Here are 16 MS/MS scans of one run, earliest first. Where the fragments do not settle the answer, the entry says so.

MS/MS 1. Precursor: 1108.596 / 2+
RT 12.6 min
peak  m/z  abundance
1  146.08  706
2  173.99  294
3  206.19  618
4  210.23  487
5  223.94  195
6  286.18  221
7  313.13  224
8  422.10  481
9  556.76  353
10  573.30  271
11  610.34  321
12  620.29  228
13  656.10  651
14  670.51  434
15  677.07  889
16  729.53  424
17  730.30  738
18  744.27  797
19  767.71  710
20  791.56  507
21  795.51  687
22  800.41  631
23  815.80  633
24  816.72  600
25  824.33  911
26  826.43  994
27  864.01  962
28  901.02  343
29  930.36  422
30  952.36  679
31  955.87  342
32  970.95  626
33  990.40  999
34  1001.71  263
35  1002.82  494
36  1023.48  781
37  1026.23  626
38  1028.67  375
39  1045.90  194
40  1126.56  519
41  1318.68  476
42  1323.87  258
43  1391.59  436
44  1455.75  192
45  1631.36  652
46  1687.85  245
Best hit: unknown

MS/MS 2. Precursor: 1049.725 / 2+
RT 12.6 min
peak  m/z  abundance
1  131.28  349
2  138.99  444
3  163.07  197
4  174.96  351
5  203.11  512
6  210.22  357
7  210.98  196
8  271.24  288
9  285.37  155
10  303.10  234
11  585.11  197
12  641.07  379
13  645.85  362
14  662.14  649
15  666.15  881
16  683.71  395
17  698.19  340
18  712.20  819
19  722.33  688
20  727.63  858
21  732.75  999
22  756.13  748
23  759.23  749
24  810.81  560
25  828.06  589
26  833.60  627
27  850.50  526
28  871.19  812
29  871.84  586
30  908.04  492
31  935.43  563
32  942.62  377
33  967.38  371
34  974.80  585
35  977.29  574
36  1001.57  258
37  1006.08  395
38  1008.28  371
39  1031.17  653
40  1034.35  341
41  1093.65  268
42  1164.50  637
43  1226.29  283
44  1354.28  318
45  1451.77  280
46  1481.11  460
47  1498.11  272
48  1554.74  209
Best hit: unidentified

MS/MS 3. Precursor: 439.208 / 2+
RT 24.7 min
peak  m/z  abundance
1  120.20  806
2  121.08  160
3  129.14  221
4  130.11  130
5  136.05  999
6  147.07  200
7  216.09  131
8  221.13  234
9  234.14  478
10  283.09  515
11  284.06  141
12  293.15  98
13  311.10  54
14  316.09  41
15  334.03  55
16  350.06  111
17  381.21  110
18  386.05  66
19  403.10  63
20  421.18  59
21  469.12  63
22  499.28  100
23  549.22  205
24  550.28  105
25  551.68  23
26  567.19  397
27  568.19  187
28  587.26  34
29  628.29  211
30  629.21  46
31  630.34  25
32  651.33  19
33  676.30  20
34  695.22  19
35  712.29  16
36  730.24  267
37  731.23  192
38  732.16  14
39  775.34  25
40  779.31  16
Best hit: FYEGFSK
Confidence: 75%
Alternatives: none of these (25%)
Annotation: 129.14 [y1-H2O] | 136.05 [imm Y] | 147.07 [y1] | 216.09 [y2-H2O] | 234.14 [y2] | 283.09 [a2] | 293.15 [b2-H2O] | 311.10 [b2] | 381.21 [y3] | 421.18 [y4-NH3] | 469.12 [a4] | 549.22 [y5-H2O] | 567.19 [y5] | 568.19 [y5 M+1] | 712.29 [y6-H2O] | 730.24 [y6]

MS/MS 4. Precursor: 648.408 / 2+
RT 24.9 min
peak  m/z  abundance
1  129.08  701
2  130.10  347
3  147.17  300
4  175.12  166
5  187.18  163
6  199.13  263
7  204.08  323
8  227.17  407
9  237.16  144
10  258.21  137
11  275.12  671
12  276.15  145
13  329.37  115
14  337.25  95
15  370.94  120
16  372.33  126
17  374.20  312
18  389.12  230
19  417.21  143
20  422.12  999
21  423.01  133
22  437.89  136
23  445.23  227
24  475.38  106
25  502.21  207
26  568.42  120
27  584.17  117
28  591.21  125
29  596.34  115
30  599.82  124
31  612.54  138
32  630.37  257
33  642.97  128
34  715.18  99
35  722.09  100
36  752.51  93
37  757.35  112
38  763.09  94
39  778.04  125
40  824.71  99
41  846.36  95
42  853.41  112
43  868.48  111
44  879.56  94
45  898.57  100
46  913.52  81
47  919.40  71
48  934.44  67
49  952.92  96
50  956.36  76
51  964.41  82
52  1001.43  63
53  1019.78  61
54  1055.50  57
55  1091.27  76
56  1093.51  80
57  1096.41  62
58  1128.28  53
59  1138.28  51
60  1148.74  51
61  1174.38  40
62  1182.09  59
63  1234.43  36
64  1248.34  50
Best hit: unidentified

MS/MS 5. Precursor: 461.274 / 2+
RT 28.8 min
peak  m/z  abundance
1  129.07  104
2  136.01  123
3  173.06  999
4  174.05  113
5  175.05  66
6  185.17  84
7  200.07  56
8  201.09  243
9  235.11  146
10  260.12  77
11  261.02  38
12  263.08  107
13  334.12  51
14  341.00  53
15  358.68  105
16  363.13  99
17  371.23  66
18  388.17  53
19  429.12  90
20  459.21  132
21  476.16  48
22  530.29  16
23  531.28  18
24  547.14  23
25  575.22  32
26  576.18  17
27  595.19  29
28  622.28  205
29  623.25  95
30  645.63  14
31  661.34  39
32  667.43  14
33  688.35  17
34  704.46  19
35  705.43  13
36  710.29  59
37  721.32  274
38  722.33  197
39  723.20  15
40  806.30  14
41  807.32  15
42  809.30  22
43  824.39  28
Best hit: SIVYAQLK
Confidence: 90%
Annotation: 129.07 [y1-H2O] | 136.01 [imm Y] | 173.06 [a2] | 201.09 [b2] | 260.12 [y2] | 371.23 [y3-NH3] | 388.17 [y3] | 459.21 [y4] | 622.28 [y5] | 623.25 [y5 M+1] | 721.32 [y6]

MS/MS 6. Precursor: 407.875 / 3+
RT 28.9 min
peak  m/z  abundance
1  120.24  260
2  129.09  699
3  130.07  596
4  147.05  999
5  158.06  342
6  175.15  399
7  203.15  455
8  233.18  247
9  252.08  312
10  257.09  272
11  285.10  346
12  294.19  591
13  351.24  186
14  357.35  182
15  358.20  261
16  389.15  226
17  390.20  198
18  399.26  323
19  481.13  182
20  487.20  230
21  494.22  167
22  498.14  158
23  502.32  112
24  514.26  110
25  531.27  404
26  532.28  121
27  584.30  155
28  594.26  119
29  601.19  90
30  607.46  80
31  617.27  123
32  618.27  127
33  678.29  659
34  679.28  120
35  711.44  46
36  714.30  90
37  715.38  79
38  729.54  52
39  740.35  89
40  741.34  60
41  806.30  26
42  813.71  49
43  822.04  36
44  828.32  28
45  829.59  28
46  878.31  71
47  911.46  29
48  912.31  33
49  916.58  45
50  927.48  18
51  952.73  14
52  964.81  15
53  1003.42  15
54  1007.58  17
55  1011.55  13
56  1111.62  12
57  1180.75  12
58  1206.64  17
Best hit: unknown

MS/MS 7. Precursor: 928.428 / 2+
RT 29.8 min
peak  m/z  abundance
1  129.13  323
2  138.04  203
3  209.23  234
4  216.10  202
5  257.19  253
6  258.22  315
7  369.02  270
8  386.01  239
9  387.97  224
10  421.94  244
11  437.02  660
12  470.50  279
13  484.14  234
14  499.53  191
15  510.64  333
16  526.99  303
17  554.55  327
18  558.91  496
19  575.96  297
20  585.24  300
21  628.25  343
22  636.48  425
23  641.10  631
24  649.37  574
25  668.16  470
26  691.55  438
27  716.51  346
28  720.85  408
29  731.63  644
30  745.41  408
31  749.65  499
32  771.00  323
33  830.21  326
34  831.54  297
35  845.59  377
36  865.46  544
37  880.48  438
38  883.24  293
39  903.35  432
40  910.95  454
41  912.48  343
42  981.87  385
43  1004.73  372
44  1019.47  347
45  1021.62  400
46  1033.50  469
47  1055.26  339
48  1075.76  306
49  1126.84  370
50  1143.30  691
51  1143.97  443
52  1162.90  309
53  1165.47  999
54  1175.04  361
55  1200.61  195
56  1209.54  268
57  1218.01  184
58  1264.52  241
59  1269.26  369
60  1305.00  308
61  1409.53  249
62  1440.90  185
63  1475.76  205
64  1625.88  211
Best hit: not identified

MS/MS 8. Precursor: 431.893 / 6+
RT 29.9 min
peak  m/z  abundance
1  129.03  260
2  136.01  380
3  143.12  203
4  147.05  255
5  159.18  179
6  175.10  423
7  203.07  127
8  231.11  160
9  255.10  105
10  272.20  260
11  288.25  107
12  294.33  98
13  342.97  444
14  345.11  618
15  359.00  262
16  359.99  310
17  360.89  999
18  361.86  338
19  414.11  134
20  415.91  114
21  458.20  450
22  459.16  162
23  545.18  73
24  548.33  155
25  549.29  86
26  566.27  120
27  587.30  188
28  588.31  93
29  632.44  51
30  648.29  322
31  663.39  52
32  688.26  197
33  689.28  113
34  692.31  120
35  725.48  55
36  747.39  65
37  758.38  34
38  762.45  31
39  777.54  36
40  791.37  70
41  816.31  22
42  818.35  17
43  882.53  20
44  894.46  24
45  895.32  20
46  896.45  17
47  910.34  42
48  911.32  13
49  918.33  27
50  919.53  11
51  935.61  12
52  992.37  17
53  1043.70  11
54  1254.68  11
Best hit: unknown

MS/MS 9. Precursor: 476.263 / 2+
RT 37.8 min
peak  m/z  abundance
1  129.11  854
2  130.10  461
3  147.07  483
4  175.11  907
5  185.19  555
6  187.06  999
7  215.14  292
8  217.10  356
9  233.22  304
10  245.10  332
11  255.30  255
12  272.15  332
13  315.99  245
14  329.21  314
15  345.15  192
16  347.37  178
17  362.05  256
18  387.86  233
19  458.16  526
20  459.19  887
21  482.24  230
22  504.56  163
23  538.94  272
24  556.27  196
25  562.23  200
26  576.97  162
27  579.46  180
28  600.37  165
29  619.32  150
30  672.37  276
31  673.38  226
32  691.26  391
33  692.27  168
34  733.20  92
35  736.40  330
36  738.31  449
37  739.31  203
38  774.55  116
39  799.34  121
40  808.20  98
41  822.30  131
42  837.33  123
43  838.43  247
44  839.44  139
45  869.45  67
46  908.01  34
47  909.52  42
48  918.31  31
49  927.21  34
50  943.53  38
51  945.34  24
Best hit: unknown

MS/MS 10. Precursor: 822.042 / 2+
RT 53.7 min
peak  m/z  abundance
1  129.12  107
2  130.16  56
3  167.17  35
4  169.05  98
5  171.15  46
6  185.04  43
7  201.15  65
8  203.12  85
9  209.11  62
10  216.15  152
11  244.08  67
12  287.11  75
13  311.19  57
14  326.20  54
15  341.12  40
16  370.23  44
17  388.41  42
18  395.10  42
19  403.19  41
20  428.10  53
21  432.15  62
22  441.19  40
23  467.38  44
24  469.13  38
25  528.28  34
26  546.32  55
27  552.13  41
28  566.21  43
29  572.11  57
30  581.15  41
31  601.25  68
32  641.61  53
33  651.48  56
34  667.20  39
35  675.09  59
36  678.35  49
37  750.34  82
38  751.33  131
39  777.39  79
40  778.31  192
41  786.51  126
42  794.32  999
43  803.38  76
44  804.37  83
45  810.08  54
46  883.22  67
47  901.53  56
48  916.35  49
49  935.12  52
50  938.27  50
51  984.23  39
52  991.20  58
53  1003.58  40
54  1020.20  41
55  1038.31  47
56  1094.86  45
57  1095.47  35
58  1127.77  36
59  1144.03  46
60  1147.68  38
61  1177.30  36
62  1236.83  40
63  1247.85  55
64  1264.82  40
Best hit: unidentified

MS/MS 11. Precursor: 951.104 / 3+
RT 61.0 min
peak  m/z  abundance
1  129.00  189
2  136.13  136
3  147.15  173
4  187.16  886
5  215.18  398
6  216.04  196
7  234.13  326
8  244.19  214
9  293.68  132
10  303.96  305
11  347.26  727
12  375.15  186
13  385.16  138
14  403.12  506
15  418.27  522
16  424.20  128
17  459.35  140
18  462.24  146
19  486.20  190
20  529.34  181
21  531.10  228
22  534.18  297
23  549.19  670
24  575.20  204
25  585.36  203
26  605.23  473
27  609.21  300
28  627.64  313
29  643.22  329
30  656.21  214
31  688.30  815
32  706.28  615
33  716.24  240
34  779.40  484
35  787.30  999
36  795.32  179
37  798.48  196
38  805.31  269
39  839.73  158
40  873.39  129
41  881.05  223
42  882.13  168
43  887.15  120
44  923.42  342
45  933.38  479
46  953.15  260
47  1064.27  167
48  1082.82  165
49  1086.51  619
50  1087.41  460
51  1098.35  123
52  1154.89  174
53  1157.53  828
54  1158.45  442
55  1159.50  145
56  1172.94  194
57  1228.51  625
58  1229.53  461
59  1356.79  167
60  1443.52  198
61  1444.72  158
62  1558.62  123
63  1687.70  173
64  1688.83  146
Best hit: not identified

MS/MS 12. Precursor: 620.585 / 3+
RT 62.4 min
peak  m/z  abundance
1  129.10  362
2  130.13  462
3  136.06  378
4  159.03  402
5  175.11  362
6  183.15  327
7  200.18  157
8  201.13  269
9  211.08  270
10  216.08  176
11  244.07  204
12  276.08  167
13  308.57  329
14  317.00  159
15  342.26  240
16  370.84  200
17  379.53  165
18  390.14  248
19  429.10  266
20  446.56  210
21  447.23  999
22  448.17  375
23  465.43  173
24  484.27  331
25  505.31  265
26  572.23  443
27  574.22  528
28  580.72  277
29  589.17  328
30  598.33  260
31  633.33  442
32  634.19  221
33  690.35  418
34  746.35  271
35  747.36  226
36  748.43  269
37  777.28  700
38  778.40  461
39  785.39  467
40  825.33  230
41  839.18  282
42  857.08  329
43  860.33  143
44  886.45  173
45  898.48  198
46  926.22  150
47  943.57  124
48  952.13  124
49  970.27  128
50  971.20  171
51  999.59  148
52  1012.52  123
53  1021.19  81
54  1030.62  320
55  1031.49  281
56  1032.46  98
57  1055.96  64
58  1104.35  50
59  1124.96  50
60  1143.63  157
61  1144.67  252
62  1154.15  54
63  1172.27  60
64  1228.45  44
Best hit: unknown

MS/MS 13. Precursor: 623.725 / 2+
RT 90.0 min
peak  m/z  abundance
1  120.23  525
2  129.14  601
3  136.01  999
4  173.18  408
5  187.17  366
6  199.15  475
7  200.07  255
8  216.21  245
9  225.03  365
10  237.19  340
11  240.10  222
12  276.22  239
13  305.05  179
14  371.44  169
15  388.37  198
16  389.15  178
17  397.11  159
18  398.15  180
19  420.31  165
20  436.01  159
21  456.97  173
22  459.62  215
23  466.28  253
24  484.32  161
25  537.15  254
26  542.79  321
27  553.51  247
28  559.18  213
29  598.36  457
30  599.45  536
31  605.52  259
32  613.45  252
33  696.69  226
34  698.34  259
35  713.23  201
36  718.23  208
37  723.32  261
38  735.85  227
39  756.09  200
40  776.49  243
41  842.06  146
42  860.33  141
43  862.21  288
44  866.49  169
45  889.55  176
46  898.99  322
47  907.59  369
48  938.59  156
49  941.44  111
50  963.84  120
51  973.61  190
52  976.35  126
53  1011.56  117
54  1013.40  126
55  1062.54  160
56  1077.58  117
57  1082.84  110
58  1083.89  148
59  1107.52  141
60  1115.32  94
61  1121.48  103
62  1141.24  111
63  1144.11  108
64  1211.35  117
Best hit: unidentified

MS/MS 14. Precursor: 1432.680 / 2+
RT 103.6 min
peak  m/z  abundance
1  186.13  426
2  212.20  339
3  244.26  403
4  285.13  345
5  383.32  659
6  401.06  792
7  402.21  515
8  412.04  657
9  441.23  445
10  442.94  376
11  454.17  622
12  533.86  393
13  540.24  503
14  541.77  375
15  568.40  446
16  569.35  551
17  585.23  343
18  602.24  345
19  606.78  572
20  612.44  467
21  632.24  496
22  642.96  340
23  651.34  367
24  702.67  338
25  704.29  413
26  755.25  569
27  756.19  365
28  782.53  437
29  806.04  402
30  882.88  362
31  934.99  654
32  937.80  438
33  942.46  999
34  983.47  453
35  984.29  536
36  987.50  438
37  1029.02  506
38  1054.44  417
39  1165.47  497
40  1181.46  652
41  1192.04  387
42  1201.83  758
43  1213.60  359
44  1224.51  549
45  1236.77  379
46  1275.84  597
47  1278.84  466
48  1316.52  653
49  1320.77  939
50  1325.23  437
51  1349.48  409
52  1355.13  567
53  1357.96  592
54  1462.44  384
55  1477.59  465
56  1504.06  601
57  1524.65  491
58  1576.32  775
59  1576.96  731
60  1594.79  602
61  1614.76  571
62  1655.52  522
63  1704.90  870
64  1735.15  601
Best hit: not identified

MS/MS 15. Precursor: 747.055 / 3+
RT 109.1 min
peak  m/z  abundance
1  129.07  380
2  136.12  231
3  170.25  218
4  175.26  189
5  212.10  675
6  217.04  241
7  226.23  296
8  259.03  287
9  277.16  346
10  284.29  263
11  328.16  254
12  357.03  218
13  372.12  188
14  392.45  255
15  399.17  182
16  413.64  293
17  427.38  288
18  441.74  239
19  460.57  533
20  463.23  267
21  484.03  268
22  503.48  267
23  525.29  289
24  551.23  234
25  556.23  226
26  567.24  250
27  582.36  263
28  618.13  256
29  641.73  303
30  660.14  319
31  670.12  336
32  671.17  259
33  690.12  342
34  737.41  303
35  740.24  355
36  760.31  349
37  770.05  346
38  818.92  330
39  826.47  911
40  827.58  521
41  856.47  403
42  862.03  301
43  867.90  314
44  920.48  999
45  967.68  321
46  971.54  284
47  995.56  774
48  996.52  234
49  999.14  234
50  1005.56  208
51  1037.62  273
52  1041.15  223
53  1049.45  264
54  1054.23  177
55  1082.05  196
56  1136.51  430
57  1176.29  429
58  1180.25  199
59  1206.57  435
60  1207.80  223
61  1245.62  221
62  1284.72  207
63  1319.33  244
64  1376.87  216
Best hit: unknown

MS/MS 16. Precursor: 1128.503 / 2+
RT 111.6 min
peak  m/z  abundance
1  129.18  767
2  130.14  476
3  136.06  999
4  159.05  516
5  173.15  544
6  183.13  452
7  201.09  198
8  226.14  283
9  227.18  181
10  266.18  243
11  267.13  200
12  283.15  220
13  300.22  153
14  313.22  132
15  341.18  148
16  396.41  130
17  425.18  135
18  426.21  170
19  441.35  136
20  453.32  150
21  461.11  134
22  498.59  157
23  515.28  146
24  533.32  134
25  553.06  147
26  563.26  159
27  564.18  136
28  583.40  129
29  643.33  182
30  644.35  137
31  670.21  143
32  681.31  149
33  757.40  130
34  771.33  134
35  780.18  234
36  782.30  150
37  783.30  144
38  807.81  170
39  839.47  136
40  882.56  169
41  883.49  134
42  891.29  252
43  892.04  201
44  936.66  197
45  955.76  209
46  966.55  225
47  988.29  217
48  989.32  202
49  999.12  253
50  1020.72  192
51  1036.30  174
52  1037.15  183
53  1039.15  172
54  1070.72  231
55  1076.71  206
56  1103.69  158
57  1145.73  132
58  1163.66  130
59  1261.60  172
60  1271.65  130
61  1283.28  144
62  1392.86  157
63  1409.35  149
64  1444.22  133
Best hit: none found

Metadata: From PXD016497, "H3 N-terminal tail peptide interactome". Sample: Xenopus laevis. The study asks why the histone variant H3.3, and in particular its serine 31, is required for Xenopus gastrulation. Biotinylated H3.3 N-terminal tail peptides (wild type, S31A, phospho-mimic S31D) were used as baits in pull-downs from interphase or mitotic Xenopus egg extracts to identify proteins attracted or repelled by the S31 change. Recorded for this sample: material: egg extract; extract: biotinylated H3.3 N-terminal tail peptide pull-down, streptavidin beads. Digestion was done with trypsin. Data were collected with HCD fragmentation on Orbitrap Fusion. Fragments were measured at unit resolution, so match them within 0.5 m/z.